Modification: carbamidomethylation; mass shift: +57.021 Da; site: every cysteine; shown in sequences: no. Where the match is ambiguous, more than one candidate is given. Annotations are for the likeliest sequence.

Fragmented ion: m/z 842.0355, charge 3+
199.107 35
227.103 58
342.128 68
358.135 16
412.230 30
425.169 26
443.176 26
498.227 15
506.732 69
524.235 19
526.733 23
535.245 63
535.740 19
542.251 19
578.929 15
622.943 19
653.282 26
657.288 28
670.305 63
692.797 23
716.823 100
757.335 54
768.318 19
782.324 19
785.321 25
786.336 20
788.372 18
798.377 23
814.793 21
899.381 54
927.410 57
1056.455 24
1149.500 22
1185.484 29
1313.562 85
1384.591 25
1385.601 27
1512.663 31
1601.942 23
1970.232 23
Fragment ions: 199.107 [a2]; 227.103 [b2]; 342.128 [b3]; 358.135 [internal QDN]; 412.230 [y3]; 425.169 [b4-18]; 443.176 [b4]; 524.235 [b5-18]; 542.251 [b5]; 653.282 [b6-17]; 657.288 [y11^2]; 670.305 [b6]; 692.797 [y12^2]; 757.335 [a7]; 768.318 [b7-17]; 785.321 [b7]; 798.377 [y6]; 899.381 [b8]; 927.410 [y7]; 1056.455 [y8]; 1149.500 [y21^2]; 1185.484 [y9]; 1313.562 [y11]; 1384.591 [y12]; 1385.601 [y12+i]; 1512.663 [y14]
Peptide: PEDTVQDNLGAAGAEEEQEEHQK (probable)
Modifications: none
Molecular formula: C102H158N30O45
Share of listed intensity explained: 67%
Cleavages seen: 15 of 22
Protein: Lymphocyte-specific protein 1 (LSP1, P33241)

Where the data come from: Sample organism: Homo sapiens. The method of fragmentation was HCD.